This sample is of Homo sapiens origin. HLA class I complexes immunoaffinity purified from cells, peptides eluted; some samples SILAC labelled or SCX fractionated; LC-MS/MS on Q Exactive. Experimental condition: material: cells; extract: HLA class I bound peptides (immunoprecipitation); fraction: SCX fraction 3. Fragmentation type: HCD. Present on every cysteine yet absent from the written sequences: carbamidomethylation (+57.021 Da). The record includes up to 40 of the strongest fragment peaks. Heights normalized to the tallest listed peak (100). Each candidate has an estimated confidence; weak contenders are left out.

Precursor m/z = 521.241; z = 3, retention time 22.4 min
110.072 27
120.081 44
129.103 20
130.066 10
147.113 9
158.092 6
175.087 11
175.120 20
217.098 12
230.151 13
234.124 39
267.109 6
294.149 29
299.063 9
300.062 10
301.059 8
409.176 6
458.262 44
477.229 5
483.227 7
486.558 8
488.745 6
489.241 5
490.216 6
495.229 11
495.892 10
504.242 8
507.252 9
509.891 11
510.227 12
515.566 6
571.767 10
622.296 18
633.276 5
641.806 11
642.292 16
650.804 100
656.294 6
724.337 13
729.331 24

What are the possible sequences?
NFGTENHRENTSR (99%)

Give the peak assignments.
y1 (175.120), y8++ (507.252), y9++ (571.767), y10++ (622.296), y11++ (650.804), y12++ (724.337), y12+++ (483.227), y1-NH3 (158.092), y11-H2O++ (641.806), y11-NH3++ (642.292), a2 (234.124), p-NH3+++ (515.566), immonium H (110.072), immonium F (120.081)